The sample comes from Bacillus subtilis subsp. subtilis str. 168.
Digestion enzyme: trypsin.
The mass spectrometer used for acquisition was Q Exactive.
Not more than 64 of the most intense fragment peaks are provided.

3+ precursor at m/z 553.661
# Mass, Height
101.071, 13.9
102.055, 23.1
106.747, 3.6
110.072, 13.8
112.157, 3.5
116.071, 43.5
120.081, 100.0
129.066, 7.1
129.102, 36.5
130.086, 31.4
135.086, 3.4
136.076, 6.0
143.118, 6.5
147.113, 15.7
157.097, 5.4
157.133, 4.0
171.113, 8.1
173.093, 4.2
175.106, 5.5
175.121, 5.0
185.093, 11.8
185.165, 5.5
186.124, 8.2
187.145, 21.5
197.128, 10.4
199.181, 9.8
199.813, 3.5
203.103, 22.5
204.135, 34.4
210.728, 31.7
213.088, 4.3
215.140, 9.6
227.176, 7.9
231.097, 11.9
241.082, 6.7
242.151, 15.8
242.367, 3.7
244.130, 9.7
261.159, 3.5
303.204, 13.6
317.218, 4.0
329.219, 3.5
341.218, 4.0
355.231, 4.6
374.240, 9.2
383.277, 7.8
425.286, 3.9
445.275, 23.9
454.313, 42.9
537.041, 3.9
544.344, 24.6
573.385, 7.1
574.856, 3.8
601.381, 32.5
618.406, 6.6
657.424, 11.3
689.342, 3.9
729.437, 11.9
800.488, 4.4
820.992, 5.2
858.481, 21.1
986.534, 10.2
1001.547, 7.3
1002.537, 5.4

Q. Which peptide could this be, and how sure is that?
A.
- ILQQHPDAVLVIAGGK	90%

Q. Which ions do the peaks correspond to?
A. 101.071: immonium Q, 110.072: immonium H, 129.102: y1-H2O, 130.086: y1-NH3, 147.113: y1, 186.124: y2-H2O, 199.181: a2, 204.135: y2, 227.176: b2, 242.151: int IAG, 244.130: y3-NH3, 261.159: y3, 329.219: y7 2+, 341.218: int VIAG, 355.231: b3, 445.275: y5, 544.344: y6, 657.424: y7, 1002.537: b9

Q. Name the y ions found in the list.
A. y1, y2, y3, y5, y6 and y7.

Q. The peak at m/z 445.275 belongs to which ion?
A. At m/z 445.275 the ion is y5, which denotes the last 5 residues (IAGGK), charge 1+.